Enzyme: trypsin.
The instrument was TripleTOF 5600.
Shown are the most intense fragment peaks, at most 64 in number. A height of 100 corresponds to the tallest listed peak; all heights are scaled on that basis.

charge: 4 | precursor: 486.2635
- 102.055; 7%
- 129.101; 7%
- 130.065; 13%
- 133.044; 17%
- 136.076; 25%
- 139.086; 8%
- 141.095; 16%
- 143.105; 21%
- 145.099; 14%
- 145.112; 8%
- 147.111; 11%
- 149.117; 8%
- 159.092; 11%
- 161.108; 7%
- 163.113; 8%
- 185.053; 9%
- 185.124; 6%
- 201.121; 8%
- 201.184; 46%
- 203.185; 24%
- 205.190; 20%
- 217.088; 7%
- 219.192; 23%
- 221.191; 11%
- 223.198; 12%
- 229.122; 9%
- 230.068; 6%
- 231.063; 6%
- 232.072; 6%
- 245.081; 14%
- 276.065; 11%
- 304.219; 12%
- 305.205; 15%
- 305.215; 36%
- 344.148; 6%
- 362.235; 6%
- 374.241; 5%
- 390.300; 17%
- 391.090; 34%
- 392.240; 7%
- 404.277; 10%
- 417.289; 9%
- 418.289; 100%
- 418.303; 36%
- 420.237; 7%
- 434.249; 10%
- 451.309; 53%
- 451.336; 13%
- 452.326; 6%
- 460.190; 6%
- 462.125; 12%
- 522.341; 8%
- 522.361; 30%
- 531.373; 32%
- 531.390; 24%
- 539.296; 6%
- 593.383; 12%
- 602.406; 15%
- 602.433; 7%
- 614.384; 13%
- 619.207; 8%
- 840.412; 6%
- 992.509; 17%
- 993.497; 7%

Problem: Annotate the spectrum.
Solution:
390.300	a1
418.303	b1
451.309	y1
462.125	int AC[Carbamidomethyl]DD
522.361	y2
531.373	b2
593.383	y3
602.406	b3
992.509	b6

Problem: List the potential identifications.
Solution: [iTRAQ8plex]-ILAC[Carbamidomethyl]DDLDEAAK[iTRAQ8plex] [confident]